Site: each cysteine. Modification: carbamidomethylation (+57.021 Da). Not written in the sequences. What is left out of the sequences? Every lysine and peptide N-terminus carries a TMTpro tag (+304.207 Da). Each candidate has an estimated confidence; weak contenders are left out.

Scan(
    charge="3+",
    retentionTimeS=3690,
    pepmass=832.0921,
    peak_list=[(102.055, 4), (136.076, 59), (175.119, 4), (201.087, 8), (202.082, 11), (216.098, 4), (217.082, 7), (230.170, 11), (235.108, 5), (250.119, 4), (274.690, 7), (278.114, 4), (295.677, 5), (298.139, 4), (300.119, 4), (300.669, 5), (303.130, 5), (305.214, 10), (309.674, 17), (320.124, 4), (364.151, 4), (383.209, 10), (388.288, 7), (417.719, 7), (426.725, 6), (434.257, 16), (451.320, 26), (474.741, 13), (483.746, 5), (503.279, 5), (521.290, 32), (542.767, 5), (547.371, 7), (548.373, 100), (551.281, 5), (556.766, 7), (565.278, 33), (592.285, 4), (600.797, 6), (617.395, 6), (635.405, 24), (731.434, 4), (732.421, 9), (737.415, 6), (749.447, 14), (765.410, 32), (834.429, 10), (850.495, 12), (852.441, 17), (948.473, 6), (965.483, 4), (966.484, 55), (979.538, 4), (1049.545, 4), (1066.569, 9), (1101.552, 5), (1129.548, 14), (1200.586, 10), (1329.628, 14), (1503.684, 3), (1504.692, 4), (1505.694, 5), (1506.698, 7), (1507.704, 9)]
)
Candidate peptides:
  ESPFSNYAEVSETNSPK (0.99)
Mods: only the fixed ones
Chemical formula: C97[13C]14H170N22[15N]4O38
Monoisotopic mass: 2493.2520 Da
Share of listed intensity explained: 74%
Cleavages seen: 15 of 16
Measured neutral mass: 2493.254 Da
Order not fixed by the main ion series: P3-F4
Annotation: immonium E 102.055, immonium Y 136.076, int. AE 201.087, int. SN 202.082, int. TN 216.098, int. SE 217.082, int. FS 235.108, int. NY-CO 250.119, y2++ 274.690, int. NY 278.114, int. TNS 303.130, intact tag 305.214, int. YAE 364.151, b1 434.257, y1 451.320, b2-H2O 503.279, b2 521.290, y2 548.373, y3-H2O 617.395, y3 635.405, y4-H2O 731.434, y4-NH3 732.421, a4 737.415, y4 749.447, b4 765.410, b5-H2O 834.429, y5 850.495, b5 852.441, b6-H2O 948.473, b6 966.484, y6 979.538, y7-NH3 1049.545, y7 1066.569, a7 1101.552, b7 1129.548, b8 1200.586, b9 1329.628

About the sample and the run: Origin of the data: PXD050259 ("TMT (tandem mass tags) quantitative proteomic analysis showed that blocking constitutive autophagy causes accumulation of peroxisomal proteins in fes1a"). organism=Arabidopsis thaliana. Sample conditions: material: seedlings; medium: MS solid medium. For digestion, trypsin was used. Fragmentation was carried out by HCD, with Q Exactive HF as the instrument.